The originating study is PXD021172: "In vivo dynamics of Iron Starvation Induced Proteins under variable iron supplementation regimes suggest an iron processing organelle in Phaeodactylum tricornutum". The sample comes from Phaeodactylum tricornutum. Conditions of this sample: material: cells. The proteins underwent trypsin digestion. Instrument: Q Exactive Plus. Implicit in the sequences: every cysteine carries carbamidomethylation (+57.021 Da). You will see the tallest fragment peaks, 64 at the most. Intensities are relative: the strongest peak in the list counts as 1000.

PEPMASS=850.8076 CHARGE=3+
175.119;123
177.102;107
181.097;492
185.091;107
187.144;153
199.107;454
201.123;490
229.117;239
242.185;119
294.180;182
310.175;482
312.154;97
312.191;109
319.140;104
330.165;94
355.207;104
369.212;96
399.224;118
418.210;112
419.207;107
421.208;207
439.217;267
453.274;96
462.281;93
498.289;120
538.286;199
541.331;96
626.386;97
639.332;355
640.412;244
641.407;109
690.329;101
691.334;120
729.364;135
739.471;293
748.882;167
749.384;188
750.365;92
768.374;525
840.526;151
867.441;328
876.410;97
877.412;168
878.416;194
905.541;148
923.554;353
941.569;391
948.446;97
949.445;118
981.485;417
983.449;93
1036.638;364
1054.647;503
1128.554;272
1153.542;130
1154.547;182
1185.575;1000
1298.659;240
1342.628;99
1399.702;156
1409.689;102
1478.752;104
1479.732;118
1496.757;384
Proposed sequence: LKLGEVVTTIPTIGFNVETVEYK - 99%
Chemical formula: C118H192N26O36
Calculated monoisotopic mass: 2549.3993 Da
Bond coverage: 16 of 22
Species: Phaeodactylum tricornutum
Ion assignments: 310.175 y2; 439.217 y3; 538.286 y4; 639.332 y5; 768.374 y6; 867.441 y7; 981.485 y8; 1128.554 y9; 1185.575 y10; 1298.659 y11; 1399.702 y12; 1496.757 y13; 748.882 y13(2+); 242.185 b2; 541.331 b5; 739.471 b7; 941.569 b9; 1054.647 b10; 421.208 y3-H2O; 750.365 y6-H2O; 1478.752 y13-H2O; 1479.732 y13-NH3; 312.191 b6-NH3(2+); 923.554 b9-H2O; 462.281 b9-H2O(2+); 1036.638 b10-H2O; 181.097 internal-PT-H2O; 199.107 internal-PT; 201.123 internal-VT; 229.117 internal-EV; 312.154 internal-VET-H2O; 319.140 internal-GFN; 330.165 internal-VET; 369.212 internal-PTIG; 399.224 internal-LGEV; 418.210 internal-GFNV; 749.384 y13(2+) isotope